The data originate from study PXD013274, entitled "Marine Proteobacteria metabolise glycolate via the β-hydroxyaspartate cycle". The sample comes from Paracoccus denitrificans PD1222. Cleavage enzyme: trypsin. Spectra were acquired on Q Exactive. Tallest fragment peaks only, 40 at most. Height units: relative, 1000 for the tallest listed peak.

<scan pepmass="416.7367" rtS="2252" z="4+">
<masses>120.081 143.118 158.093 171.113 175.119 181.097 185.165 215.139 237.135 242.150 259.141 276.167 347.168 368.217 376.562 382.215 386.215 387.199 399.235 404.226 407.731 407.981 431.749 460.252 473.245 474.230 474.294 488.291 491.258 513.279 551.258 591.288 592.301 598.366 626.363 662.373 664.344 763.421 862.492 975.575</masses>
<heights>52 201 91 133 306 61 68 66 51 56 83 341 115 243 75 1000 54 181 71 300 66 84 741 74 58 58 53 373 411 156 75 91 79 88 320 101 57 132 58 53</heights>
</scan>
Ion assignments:
158.09,y1-NH3
175.12,y1
237.14,internal-HV
259.14,y2-NH3
276.17,y2
382.22,b6^2
386.22,y3-H2O
387.20,y3-NH3
399.24,b3
404.23,y3
431.75,b7^2
473.25,y4-H2O
474.23,y4-NH3
488.29,b8^2
491.26,y4
513.28,b4
592.30,y5
598.37,a5
626.36,b5
763.42,b6
862.49,b7
975.58,b8
Suggested sequence: RLENLHVLPTSQTR (0.99)
PTMs: none | Chemical formula: C71H122N24O22 | Monoisotopic mass: 1662.9166 Da | Cleavages seen: 11 of 13 | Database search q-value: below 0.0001 | Neutral mass: 1662.918 Da | Order not fixed by the main ion series: R1-E3